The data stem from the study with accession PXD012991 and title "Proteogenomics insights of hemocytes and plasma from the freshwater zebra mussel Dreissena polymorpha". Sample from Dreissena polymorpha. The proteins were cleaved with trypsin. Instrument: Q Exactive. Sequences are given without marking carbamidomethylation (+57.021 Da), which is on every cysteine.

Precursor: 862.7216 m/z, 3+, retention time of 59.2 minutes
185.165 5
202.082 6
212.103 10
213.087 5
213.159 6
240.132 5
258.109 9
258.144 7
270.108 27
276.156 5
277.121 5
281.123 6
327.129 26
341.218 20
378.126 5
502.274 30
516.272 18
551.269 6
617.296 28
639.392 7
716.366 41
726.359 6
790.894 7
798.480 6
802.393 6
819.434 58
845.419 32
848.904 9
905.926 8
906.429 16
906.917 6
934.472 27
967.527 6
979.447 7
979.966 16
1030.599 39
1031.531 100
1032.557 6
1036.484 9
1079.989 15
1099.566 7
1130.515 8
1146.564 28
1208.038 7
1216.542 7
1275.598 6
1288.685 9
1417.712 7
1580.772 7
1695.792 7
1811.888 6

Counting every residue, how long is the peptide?
Residue count: 23.

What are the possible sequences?
GPGDTSNFDDYEEEPLRISSTEK
ID confidence: 0.99

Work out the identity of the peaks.
212.103 (b(3)); 258.144 (y(2)-18); 270.108 (internal PGD); 276.156 (y(2)); 327.129 (b(4)); 551.269 (y(5)); 790.894 (y(13)^2); 905.926 (y(15)^2); 906.429 (y(15)^2 isotope); 979.447 (y(16)^2); 1030.599 (y(9)); 1036.484 (y(17)^2); 1079.989 (y(18)^2); 1130.515 (y(19)^2); 1208.038 (y(21)-17^2); 1216.542 (y(21)^2); 1288.685 (y(11)); 1417.712 (y(12)); 1580.772 (y(13)); 1695.792 (y(14))